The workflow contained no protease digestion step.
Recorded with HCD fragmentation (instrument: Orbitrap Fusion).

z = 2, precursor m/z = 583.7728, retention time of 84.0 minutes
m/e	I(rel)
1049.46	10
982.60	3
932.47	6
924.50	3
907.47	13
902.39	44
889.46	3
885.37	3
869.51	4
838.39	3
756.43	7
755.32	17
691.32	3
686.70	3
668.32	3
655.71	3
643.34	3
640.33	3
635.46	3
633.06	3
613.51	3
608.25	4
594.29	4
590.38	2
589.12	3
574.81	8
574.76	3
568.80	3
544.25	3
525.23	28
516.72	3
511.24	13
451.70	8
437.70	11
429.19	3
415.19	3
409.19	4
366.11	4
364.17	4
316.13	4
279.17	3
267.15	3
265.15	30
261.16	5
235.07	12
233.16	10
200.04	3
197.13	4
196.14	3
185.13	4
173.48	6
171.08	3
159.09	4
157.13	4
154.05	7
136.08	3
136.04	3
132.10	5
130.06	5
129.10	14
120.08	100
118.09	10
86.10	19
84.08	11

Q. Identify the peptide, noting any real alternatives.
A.
* SM[Oxidation]MKNFFFV 0.99

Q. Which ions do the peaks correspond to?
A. 84.08 (imm. K-NH3), 118.09 (y1), 120.08 (imm. F), 171.08 (b2-CH4SO), 235.07 (b2), 265.15 (y2), 366.11 (b3), 409.19 (internal NFF), 451.70 (b7^2), 516.72 (b8-NH3^2), 525.23 (b8^2), 544.25 (b5-CH4SO), 574.76 (precursor-H2O^2), 608.25 (b5), 691.32 (b6-CH4SO), 755.32 (b6), 838.39 (b7-CH4SO), 885.37 (b7-NH3), 902.39 (b7), 932.47 (y7), 1049.46 (b8)

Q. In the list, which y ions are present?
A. y1, y2 and y7.

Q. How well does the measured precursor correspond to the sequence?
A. By calculation the m/z is 583.7723, which means an error of +0.9 ppm.

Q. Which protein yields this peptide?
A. Antizyme inhibitor 1 (AZIN1, O14977), residues 424 to 432.

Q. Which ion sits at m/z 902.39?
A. m/z 902.39 is b7: the first 7 residues (SMMKNFF), charge 1+.